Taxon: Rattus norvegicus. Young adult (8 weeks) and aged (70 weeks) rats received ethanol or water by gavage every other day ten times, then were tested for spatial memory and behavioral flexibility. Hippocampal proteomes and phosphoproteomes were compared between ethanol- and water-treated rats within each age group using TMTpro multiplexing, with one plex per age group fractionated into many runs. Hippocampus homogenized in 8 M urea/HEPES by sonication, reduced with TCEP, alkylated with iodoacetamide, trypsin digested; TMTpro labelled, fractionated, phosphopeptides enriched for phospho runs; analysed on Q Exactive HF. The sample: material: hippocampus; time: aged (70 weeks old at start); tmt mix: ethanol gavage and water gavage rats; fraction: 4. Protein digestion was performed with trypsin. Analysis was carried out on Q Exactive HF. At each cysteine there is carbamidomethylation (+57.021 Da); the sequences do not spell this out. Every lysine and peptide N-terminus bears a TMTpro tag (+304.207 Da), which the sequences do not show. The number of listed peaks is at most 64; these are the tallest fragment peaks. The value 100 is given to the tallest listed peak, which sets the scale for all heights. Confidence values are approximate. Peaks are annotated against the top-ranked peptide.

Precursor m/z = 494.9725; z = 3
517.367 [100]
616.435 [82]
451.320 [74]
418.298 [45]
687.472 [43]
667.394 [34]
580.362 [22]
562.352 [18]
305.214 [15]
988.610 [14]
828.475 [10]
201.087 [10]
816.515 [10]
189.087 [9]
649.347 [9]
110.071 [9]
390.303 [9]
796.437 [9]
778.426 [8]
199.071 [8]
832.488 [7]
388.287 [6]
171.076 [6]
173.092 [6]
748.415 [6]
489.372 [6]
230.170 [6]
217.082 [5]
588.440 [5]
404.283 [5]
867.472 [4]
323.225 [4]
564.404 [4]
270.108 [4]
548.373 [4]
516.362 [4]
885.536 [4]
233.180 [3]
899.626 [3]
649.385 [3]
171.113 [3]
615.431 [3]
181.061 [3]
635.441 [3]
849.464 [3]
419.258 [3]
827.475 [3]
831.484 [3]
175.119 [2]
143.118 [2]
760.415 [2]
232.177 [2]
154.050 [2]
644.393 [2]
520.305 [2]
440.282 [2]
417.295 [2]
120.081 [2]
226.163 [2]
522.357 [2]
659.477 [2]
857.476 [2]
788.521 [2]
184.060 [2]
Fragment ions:
m/z 451.320: y1
m/z 226.163: y1++
m/z 580.362: y2
m/z 667.394: y3
m/z 796.437: y4
m/z 867.472: y5
m/z 418.298: b1
m/z 517.367: b2
m/z 616.435: b3
m/z 687.472: b4
m/z 816.515: b5
m/z 562.352: y2-H2O
m/z 649.385: y3-H2O
m/z 778.426: y4-H2O
m/z 849.464: y5-H2O
m/z 885.536: b6-H2O
m/z 390.303: a1
m/z 489.372: a2
m/z 588.440: a3
m/z 659.477: a4
m/z 788.521: a5
m/z 143.118: int(VA-CO)
m/z 171.113: int(VA)
m/z 173.092: int(AE-CO)
m/z 189.087: int(ES-CO)
m/z 199.071: int(ES-H2O)
m/z 201.087: int(AE)
m/z 217.082: int(ES)
m/z 305.214: whole tag
Sequence: LVVAESEK (0.99)
Mods: only the fixed ones | Formula: C54[13C]14H117N11[15N]4O20 | Mass error: +0.4 ppm | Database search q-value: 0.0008 | Species: Rattus norvegicus | Measured neutral mass: 1481.896 Da